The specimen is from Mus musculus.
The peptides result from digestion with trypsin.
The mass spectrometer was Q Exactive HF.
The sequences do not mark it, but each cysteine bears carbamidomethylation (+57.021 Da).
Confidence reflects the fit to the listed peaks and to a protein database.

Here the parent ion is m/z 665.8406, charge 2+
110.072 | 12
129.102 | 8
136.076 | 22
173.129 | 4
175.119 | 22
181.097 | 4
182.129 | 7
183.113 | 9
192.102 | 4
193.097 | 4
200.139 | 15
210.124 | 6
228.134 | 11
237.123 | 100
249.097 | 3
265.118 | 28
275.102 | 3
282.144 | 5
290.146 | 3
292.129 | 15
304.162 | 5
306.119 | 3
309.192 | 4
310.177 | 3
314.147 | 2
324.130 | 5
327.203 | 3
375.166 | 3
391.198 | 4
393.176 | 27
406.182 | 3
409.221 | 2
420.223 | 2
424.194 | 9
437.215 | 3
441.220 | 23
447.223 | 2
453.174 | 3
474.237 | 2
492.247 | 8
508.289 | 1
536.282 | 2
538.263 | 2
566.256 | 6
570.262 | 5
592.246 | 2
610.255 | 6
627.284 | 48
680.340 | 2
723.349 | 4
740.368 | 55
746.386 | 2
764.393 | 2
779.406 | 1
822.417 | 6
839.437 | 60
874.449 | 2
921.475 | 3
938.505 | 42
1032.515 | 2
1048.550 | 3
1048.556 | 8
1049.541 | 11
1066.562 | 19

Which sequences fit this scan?
TYQVVLGEHER, 99%

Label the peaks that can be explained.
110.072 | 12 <Imm-H>
129.102 | 8 <unknown>
136.076 | 22 <Imm-Y>
173.129 | 4 <unknown>
175.119 | 22 <y1>
181.097 | 4 <unknown>
182.129 | 7 <unknown>
183.113 | 9 <unknown>
192.102 | 4 <unknown>
193.097 | 4 <unknown>
200.139 | 15 <int(QV-CO)>
210.124 | 6 <unknown>
228.134 | 11 <int(QV)>
237.123 | 100 <a2>
249.097 | 3 <unknown>
265.118 | 28 <b2>
275.102 | 3 <unknown>
282.144 | 5 <unknown>
290.146 | 3 <unknown>
292.129 | 15 <int(YQ)>
304.162 | 5 <y2>
306.119 | 3 <int(GEH-H2O)>
309.192 | 4 <unknown>
310.177 | 3 <unknown>
314.147 | 2 <y5^2>
324.130 | 5 <int(GEH)>
327.203 | 3 <int(QVV)>
375.166 | 3 <b3-H2O>
391.198 | 4 <int(YQV)>
393.176 | 27 <b3>
406.182 | 3 <unknown>
409.221 | 2 <unknown>
420.223 | 2 <y7^2>
424.194 | 9 <y3-NH3>
437.215 | 3 <int(LGEH)>
441.220 | 23 <y3>
447.223 | 2 <unknown>
453.174 | 3 <int(GEHE)>
474.237 | 2 <b4-H2O>
492.247 | 8 <b4>
508.289 | 1 <unknown>
536.282 | 2 <unknown>
538.263 | 2 <unknown>
566.256 | 6 <unknown>
570.262 | 5 <y4>
592.246 | 2 <unknown>
610.255 | 6 <y5-NH3>
627.284 | 48 <y5>
680.340 | 2 <unknown>
723.349 | 4 <unknown>
740.368 | 55 <y6>
746.386 | 2 <unknown>
764.393 | 2 <unknown>
779.406 | 1 <unknown>
822.417 | 6 <y7-NH3>
839.437 | 60 <y7>
874.449 | 2 <unknown>
921.475 | 3 <y8-NH3>
938.505 | 42 <y8>
1032.515 | 2 <unknown>
1048.550 | 3 <unknown>
1048.556 | 8 <y9-H2O>
1049.541 | 11 <y9-NH3>
1066.562 | 19 <y9>

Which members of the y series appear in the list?
y1, y2, y3, y4, y5, y6, y7, y8 and y9.

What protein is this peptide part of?
Chymotrypsin-like elastase family member 3B (Cela3b, Q9CQ52), residues 79 to 89.

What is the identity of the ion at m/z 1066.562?
The ion at m/z 1066.562 is y9, corresponding to the last 9 residues (QVVLGEHER), charge 1+.